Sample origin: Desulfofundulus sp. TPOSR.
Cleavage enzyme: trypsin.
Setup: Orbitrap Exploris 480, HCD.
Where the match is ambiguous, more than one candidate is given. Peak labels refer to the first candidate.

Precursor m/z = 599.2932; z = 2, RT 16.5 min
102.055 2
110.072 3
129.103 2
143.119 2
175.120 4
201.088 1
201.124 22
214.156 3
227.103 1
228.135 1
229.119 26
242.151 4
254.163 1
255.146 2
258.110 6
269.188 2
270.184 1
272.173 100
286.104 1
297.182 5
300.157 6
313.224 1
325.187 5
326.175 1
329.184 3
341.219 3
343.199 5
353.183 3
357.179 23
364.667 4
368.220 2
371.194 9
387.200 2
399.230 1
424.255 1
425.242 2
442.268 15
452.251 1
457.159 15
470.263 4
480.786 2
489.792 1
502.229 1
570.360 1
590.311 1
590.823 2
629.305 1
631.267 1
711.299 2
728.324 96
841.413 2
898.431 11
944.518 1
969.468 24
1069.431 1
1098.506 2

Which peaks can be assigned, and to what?
175.120 is y(1), 272.173 is y(2), 387.200 is y(3), 502.229 is y(4), 631.267 is y(5), 728.324 is y(6), 364.667 is y(6)²⁺, 841.413 is y(7), 898.431 is y(8), 969.468 is y(9), 1098.506 is y(10), 229.119 is b(2), 300.157 is b(3), 357.179 is b(4), 470.263 is b(5), 254.163 is y(2)-H2O, 255.146 is y(2)-NH3, 711.299 is y(6)-NH3, 452.251 is b(5)-H2O, 201.124 is a(2), 329.184 is a(4), 442.268 is a(5), 201.088 is internal EA, 227.103 is internal PE, 242.151 is internal AGI, 258.110 is internal EAG, 371.194 is internal EAGI, 457.159 is internal PEDD, 102.055 is imm(E)

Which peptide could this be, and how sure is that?
VEAGIPEDDPR - confident

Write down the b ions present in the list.
b2, b3, b4 and b5.

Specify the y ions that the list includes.
y1, y2, y3, y4, y5, y6, y7, y8, y9 and y10.

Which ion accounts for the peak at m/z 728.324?
m/z 728.324 corresponds to y(6), i.e. the last 6 residues (PEDDPR), charge 1+.